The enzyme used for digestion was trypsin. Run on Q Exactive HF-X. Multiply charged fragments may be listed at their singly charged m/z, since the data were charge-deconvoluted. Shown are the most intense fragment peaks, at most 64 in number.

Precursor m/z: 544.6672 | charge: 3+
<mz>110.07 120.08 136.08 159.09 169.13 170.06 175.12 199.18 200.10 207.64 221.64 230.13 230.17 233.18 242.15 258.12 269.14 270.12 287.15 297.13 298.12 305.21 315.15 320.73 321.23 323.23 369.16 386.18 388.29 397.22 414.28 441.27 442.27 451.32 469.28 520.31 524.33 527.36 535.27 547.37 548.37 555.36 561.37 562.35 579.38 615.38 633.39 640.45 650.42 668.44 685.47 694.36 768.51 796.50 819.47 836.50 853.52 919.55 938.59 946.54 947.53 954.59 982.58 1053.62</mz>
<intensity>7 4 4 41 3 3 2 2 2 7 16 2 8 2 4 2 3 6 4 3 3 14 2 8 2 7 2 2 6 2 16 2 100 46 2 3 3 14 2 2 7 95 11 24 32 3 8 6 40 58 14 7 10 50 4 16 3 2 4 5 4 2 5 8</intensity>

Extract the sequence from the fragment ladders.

The precursor ion (m/z 544.6672, charge 3+) has a neutral mass of 1630.980 Da.

Starting from water plus a proton (19.018), the y series reads from the C-terminus:
y1 451.32: +432.30 = K(+304.21)
y2 579.38: +128.06 = Q
y3 650.42: +71.04 = A
y4 836.50: +186.08 = W
The gap from the last y ion to the whole peptide (MH+) is 795.49, which corresponds to an unread stretch

b-ion ladder, read starting at the N-terminus, from a single proton (1.007):
b1 442.27: +441.26 = H with the terminal +304.21
b2 555.36: +113.09 = L/I
b3 668.44: +113.08 = L/I
b4 796.50: +128.06 = Q
b5 982.58: +186.08 = W
b6 1053.62: +71.04 = A
The gap from the last b ion to the whole peptide (MH+, less water) is 560.36, which corresponds to a gap (could be K(+304.21) + Q, in either order)

Answer: the peptide is [TMTpro]-HLLQWAQK[TMTpro], with calculated mass 1630.980 Da. The steps do not tell L from I, so the letters chosen there are not shown by the ladders.

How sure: confident, 99%
Explained peaks: 451.32 [y1]; 579.38 [y2]; 650.42 [y3]; 836.50 [y4]; 442.27 [b1]; 221.64 [b1^2+]; 555.36 [b2]; 668.44 [b3]; 796.50 [b4]; 982.58 [b5]; 1053.62 [b6]; 561.37 [y2-H2O]; 562.35 [y2-NH3]; 633.39 [y3-NH3]; 819.47 [y4-NH3]; 947.53 [y5-NH3]; 414.28 [a1]; 527.36 [a2]; 640.45 [a3]; 768.51 [a4]; 954.59 [a5]; 200.10 [internal AQ]; 230.13 [internal WA-CO]; 242.15 [internal LQ]; 258.12 [internal WA]; 287.15 [internal QW-CO]; 315.15 [internal QW]; 386.18 [internal QWA]; 110.07 [imm. H]; 159.09 [imm. W]; 305.21 [whole tag]